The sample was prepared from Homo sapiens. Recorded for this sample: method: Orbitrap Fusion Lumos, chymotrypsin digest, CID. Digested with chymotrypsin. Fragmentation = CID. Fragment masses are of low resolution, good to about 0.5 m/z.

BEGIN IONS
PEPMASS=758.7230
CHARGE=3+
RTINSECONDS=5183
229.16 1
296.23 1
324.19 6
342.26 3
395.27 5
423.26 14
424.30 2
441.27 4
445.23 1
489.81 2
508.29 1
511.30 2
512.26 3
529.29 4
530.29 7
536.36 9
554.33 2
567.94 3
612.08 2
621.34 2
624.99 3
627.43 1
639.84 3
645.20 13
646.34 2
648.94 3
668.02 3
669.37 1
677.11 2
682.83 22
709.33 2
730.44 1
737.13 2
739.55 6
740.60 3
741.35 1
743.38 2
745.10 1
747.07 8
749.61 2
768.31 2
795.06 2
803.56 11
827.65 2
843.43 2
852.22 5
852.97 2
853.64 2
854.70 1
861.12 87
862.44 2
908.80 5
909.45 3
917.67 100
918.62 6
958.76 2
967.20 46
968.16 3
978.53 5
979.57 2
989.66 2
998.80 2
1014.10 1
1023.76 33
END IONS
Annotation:
768.31 → y6+
978.53 → y8+ +PI
567.94 → y9++ +R
624.99 → y10++ +N
739.55 → y12++ +ND
803.56 → y13++ +Q
861.12 → y14++ +D
917.67 → y15++ +I
967.20 → y16++ +V
645.20 → y16+++
1023.76 → y17++ +I
342.26 → b3+ +EVI
441.27 → b4+ +V
648.94 → b11++
827.65 → b14++ +PIF
324.19 → b3-H2O+
423.26 → b4-H2O+
536.36 → b5-H2O+ or y13+++
682.83 → y11++ or y17+++
424.30 → b4-H2O+ 13C
979.57 → y8+ 13C
ID: EVIVIDQNDNRPIFREGPY 0.99
Mods: none | Calculated monoisotopic mass: 2273.1440 Da | Precursor error: +1.4 ppm | Intensity explained: 78% | Backbone bonds with an ion: 11 of 18 | Protein match: Cadherin-13 (CDH13, P55290) | Protein's organism: Homo sapiens | Measured neutral mass: 2273.147 Da